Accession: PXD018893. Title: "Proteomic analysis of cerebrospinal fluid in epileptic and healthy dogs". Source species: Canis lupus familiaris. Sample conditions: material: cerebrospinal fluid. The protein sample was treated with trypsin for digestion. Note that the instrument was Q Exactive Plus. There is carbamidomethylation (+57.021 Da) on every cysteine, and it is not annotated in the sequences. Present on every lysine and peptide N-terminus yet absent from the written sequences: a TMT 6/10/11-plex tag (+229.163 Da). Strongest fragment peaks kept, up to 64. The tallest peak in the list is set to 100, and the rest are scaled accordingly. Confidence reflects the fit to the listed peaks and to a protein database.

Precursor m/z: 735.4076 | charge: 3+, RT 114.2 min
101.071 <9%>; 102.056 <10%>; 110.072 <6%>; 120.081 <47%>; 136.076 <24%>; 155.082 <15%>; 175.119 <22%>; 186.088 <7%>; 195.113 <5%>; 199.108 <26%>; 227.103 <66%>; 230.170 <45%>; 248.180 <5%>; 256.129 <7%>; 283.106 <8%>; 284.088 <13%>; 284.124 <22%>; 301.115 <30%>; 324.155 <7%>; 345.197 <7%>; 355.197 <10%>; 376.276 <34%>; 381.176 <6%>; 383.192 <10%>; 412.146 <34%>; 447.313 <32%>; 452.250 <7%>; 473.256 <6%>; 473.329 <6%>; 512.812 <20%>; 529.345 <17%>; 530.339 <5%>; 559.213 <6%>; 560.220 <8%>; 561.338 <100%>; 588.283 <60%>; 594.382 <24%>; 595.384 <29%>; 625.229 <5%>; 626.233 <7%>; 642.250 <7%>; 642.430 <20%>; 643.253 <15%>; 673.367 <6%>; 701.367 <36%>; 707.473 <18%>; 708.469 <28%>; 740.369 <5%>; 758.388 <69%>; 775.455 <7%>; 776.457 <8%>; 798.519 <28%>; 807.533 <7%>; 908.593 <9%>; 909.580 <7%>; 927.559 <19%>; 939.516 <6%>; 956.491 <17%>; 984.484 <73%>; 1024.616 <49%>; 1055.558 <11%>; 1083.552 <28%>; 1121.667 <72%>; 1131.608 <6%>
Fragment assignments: y(1) +R (175.12) | y(5) (529.35) | y(6) +L (642.43) | y(8) +GV (798.52) | y(9) +E (927.56) | y(10) +P (1024.62) | y(10)^2 (512.81) | y(11) +P (1121.67) | y(11)^2 (561.34) | b(1) +D (345.20) | b(2) +Q (473.26) | b(3) +D (588.28) | b(4) +L (701.37) | b(5) +G (758.39) | b(7) +PE (984.48) | b(8) +V (1083.55) | a(7) (956.49) | a(8) (1055.56) | int GP (155.08) | int PP (195.11) | int PE-28 (199.11) | int PE (227.10) | int GPE (284.12) | int PPE (324.16) | int PPEG (381.18) | int DLGP (383.19) | immonium Q (101.07) | immonium E (102.06) | intact tag (230.17)
Rank 1: DQDLGPEVPPEGVLGALLR, high
Mods: only the fixed ones | Chemical formula: C95[13C]4H163N24[15N]O31 | Theoretical neutral mass: 2203.2051 Da | Precursor error: -1.9 ppm | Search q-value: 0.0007 | Observed mass: 2203.201 Da | Termini: one end was not made by the enzyme